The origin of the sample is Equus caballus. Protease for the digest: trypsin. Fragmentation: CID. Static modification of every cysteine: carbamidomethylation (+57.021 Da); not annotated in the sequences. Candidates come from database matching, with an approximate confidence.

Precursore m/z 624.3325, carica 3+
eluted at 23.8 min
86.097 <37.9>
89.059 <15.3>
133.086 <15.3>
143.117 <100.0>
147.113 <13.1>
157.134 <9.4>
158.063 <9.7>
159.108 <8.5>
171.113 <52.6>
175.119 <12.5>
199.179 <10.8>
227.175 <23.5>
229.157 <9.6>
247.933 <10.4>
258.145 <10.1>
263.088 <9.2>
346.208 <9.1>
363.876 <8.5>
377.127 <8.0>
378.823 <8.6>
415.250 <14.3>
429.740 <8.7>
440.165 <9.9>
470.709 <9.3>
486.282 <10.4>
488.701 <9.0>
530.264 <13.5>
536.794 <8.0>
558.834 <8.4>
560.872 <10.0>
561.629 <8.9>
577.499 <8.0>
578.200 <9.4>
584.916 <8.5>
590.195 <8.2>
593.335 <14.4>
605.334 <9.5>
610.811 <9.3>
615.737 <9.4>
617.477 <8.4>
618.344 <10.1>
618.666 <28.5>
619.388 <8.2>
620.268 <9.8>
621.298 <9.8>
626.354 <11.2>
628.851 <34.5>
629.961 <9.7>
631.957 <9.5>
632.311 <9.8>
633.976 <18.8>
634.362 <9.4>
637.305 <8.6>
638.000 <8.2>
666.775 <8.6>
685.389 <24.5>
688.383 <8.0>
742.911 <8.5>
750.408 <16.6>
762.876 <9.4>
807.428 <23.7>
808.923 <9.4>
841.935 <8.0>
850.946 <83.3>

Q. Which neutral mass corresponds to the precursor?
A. It is 1869.976 Da, since (m/z − 1.00728) × 3 gives that value.

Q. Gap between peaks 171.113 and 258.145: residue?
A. Difference 87.032, in line with serine (S) (residue mass 87.032).

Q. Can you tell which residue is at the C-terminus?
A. Residue: arginine (R).

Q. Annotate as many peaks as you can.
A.
- L/I immonium, 86.097
- a2, 143.117
- b2, 171.113
- y1, 175.119
- b3, 258.145
- y7^2, 429.740
- y9^2, 536.794
- y10^2, 593.335
- y11^2, 628.851
- y12^2, 685.389
- y14^2, 807.428
- y15-H2O^2, 841.935
- y15^2, 850.946

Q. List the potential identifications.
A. GLSDELALVDLDEGRLR
Posterior probability: 0.99
Next best: none in contention